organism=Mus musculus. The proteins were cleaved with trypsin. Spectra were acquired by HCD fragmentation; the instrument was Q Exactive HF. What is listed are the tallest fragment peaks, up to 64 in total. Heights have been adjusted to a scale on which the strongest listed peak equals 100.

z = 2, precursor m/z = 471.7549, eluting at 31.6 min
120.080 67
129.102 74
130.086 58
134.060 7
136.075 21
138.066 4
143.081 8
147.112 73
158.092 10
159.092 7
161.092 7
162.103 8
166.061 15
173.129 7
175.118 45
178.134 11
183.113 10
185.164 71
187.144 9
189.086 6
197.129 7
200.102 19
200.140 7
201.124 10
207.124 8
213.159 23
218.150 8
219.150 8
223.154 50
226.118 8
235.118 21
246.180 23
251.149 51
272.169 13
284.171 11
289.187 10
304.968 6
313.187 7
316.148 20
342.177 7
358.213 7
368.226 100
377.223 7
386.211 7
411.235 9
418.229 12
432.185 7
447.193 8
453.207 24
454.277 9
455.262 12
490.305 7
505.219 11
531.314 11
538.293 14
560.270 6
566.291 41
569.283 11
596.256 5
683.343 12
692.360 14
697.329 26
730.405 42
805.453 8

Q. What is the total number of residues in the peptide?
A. It contains 8 residues.

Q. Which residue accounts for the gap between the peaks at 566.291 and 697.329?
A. The spacing comes out at 131.038. That corresponds to methionine (M), residue mass 131.040.

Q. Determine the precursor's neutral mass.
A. Taking the proton mass 1.00728 off the m/z and then multiplying by 2 gives 941.495 Da.

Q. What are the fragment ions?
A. y1 147.11 | y2 246.18 | y3 377.22 | y4 490.31 | y6 692.36 | b2 251.15 | b4 453.21 | b5 566.29 | b6 697.33 | y1-18 129.10 | y1-17 130.09 | a2 223.15 | a5 538.29 | internal-LSD 316.15

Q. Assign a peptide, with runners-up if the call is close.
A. HLSDIMVK
Probability: 99%
Alternatives: -

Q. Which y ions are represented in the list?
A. y1, y2, y3, y4 and y6.

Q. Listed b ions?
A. b2, b4, b5 and b6.